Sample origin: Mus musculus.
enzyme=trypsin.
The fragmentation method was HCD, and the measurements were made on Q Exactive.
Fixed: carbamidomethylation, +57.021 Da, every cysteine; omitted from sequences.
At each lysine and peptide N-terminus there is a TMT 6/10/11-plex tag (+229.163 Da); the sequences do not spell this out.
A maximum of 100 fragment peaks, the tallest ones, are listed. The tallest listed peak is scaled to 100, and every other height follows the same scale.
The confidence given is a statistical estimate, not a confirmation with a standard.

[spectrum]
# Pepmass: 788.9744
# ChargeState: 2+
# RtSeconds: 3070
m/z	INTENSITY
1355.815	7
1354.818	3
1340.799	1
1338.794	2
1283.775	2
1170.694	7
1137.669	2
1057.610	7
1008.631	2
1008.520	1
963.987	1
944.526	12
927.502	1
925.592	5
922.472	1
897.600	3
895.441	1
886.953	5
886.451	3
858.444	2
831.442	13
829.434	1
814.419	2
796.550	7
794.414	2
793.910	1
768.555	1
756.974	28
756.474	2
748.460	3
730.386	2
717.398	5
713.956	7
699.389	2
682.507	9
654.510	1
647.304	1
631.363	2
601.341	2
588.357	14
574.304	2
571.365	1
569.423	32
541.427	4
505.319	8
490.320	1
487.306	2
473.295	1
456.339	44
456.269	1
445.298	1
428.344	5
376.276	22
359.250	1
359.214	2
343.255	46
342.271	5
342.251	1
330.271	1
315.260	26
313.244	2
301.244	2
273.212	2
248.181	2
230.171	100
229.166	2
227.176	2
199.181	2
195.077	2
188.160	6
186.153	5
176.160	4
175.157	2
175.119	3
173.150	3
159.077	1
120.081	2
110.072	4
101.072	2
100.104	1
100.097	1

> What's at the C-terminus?
The residue is lysine (K).

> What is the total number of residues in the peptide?
Its length is 9 residues.

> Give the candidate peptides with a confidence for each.
ILLLNEM(ox)EK
Probability: 0.99

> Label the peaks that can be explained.
199.18 internal-LL-CO, 227.18 internal-LL, 230.17 whole tag, 315.26 a1, 343.26 b1, 359.25 y1-NH3, 376.28 y1, 428.34 a2, 456.34 b2, 487.31 y2-H2O, 505.32 y2, 541.43 a3, 569.42 b3, 588.36 y3-CH4SO, 654.51 a4, 682.51 b4, 717.40 y4-CH4SO, 756.97 p-CH4SO²⁺, 768.56 a5, 796.55 b5, 831.44 y5-CH4SO, 895.44 y5, 897.60 a6, 925.59 b6, 944.53 y6-CH4SO, 1008.52 y6, 1008.63 b7-CH4SO, 1057.61 y7-CH4SO, 1137.67 b8-CH4SO, 1170.69 y8-CH4SO

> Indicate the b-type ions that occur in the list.
b1, b2, b3, b4, b5 and b6.